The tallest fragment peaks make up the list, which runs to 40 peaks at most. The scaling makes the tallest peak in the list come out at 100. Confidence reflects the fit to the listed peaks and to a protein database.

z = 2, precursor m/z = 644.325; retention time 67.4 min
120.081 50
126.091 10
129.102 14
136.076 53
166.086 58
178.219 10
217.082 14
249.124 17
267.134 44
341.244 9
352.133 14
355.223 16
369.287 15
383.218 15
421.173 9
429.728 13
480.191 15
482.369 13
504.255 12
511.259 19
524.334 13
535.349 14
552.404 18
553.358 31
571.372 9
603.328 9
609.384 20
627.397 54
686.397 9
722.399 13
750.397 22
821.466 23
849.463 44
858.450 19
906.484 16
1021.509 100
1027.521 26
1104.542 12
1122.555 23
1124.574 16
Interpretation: YPSRVFVGDTF (almost certain, 99%)
Intensity explained: 65% | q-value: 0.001 | Order not fixed by the main ion series: S3-R4
Peak identities:
y(1): 166.09
y(2): 267.13
y(9): 1027.52
y(10): 1124.57
b(4): 504.26
b(5): 603.33
b(6): 750.40
b(7): 849.46
b(8): 906.48
b(9): 1021.51
b(9)^2: 511.26
b(10): 1122.56
y(2)-18: 249.12
y(4)-18: 421.17
b(10)-18: 1104.54
a(6): 722.40
a(7): 821.47
internal DT: 217.08
internal PSRVFV: 686.40
immonium F: 120.08
immonium Y: 136.08

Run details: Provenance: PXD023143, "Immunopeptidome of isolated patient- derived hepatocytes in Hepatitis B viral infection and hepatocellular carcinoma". This sample is of Homo sapiens origin. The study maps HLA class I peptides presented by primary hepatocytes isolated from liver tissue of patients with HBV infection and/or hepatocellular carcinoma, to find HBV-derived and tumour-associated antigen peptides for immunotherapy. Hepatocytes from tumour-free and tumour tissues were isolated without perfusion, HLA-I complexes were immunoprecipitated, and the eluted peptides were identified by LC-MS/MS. Experimental condition: extract: HLA-I bound peptides (immunoprecipitation). Note that the peptides were measured with no protease digestion. Recorded with HCD fragmentation (instrument: Orbitrap Fusion Lumos).